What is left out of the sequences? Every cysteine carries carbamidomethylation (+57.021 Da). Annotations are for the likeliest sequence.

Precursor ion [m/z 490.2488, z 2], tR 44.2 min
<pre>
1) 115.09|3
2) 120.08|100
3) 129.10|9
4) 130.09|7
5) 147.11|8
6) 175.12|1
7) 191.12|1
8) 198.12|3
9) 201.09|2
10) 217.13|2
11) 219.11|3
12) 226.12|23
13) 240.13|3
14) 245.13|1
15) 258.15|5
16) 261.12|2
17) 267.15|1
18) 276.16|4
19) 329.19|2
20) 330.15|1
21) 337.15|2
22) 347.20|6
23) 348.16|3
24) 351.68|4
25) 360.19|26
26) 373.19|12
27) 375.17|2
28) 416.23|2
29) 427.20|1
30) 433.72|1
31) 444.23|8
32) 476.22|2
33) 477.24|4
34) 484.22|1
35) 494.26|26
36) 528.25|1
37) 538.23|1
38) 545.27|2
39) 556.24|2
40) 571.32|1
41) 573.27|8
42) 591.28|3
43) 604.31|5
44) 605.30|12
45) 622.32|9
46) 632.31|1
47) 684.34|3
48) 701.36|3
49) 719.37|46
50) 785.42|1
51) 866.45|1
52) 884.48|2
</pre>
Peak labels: y1 +K = 147.11, y2 +E = 276.16, y3 +A = 347.20, y4 +F = 494.26, y5 +Q = 622.32, y6 +P = 719.37, y6^2 = 360.19, y7 +F = 866.45, y7^2 = 433.72, b2 +[Acetyl]-AF = 261.12, y1-H2O = 129.10, y1-NH3 = 130.09, y2-H2O = 258.15, y5-H2O = 604.31, y5-NH3 = 605.30, y6-H2O = 701.36, y6-NH3^2 = 351.68, internal FA-CO = 191.12, internal PQ-CO = 198.12, internal AE = 201.09, internal FP-CO = 217.13, internal FA = 219.11, internal PQ = 226.12, internal FP = 245.13, internal FAE-H2O = 330.15, internal FAE = 348.16, internal FPQ = 373.19, internal PQFA = 444.23, internal QFAE = 476.22, internal PQFAE = 573.27, Imm-F = 120.08
Proposed peptide: [Acetyl]-AFPQFAEK (99%)
PTMs: acetylation on the N-terminus
Molecular formula: C47H66N10O13
Intensity explained: 90%
Protein match: Ubiquitin carboxyl-terminal hydrolase 14 (USP14, P54578)
Species: Homo sapiens
Neutral mass: 978.483 Da

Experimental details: Species of origin: Homo sapiens. Ion dissociation was performed by HCD.